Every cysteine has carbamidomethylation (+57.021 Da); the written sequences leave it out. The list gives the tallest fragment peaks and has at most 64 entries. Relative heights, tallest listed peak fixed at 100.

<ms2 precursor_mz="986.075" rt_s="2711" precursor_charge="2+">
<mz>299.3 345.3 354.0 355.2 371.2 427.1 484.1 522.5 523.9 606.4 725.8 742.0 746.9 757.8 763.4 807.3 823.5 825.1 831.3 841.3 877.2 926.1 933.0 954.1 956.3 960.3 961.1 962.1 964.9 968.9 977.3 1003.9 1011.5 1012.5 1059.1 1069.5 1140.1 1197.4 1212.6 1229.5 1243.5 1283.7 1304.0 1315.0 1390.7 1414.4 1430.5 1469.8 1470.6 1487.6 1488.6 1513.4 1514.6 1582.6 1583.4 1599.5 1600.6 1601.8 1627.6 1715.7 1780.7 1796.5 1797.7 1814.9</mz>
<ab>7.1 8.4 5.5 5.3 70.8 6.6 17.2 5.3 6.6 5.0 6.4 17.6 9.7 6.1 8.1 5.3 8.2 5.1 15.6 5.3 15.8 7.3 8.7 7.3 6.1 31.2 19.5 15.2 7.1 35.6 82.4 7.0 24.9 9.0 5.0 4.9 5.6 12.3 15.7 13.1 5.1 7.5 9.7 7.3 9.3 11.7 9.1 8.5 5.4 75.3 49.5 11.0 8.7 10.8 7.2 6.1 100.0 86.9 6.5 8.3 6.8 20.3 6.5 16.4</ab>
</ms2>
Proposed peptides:
#1 RVDIPSYEVAVGQVIGLR: 90%
Modified residues: none
Chemical formula: C88H147N25O26
Intensity explained: 58%
Bond coverage: 11 of 17
Source protein: Small ribosomal subunit protein uS4 (rpsD, A0A2T5IR70)
Residues: 126-143
Taxon: Trichococcus patagoniensis
Order not shown by the fragments: S6-Y7, V9-A10, G12-Q13, V14-I15, G16-R18
Matched peaks:
345.3: y3
354.0: b3-NH3
371.2: b3
484.1: b4
823.5: y8-H2O
831.3: b7
841.3: y8
960.3: b8
961.1: b8 isotope
977.3: parent-H2O++
1011.5: y10
1012.5: y10 isotope
1212.6: b11-NH3
1229.5: b11
1390.7: y13
1414.4: b13
1487.6: y14
1488.6: y14 isotope
1582.6: y15-H2O
1583.4: y15-H2O isotope
1600.6: y15
1715.7: y16
1814.9: y17

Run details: Sample: Trichococcus patagoniensis. Protease used: trypsin. Note that the data were acquired on LTQ Orbitrap with CID fragmentation. Low-resolution MS/MS; allow 0.5 m/z on fragment masses.